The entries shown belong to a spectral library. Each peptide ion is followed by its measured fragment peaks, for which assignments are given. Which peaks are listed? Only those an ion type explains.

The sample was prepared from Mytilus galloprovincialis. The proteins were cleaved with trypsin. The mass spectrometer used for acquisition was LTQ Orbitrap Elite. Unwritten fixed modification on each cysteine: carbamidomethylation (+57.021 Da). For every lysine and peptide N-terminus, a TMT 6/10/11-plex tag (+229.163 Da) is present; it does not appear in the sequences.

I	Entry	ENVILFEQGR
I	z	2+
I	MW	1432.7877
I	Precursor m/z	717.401
ProductMz,Rel. Int.,Ion
685.410,100,b4
798.493,91,b5
572.324,83,b3
230.170,66,whole tag
473.255,61,b2
1075.592,61,y9
175.119,40,y1
544.329,38,a3
749.396,34,y6
360.199,33,y3
862.480,33,y7
331.219,28,a1
120.081,27,imm(F)
359.213,20,b1
1074.600,17,b7
945.559,17,b6
158.092,16,y1-NH3
1058.558,14,y9-NH3
636.312,14,y5
343.173,13,y3-NH3
961.543,13,y8
101.071,12,imm(Q)
327.203,10,NVI internal
657.413,9,a4
261.160,9,LF internal
END
Estimated confidence: confident

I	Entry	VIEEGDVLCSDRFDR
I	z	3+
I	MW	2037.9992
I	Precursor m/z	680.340
ProductMz,Rel. Int.,Ion
872.457,100,b6
230.170,54,whole tag
175.119,46,y1
938.379,38,y7-NH3
1051.465,27,y8-NH3
1322.573,25,y11-NH3
778.350,22,y6-NH3
329.239,22,b1
301.243,17,a1
571.365,14,b3
437.214,14,y3
1580.653,12,y13-NH3
971.519,10,b7
757.425,10,b5
243.134,9,IE internal
442.325,8,b2
1150.530,8,y9-NH3
576.284,7,y4-NH3
943.527,6,a7
END
Estimated confidence: confident

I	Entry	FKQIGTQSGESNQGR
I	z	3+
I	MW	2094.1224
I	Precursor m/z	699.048
ProductMz,Rel. Int.,Ion
1120.494,100,y11
230.170,52,whole tag
834.369,44,y8
1233.581,30,y12
561.272,21,y5
175.118,21,y1
747.336,21,y7
1361.628,16,y13
962.421,15,y9
377.239,13,b1
1063.478,12,y10
862.551,11,b3
945.397,10,y9-NH3
1133.705,8,b6
END
Estimated confidence: confident

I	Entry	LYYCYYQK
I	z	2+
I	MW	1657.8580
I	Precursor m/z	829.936
ProductMz,Rel. Int.,Ion
230.170,100,whole tag
343.255,48,b1
506.318,39,b2
315.260,28,a1
990.496,24,y5
669.381,23,b3
667.399,22,y3
992.474,21,b5
376.277,20,y1
136.076,17,imm(Y)
504.336,14,y2
487.165,13,YYC internal
1153.551,13,y6
478.324,12,a2
1155.537,11,b6
964.476,9,a5
641.388,8,a3
1283.602,7,b7
1127.544,6,a6
1316.612,6,y7
END
Estimated confidence: confident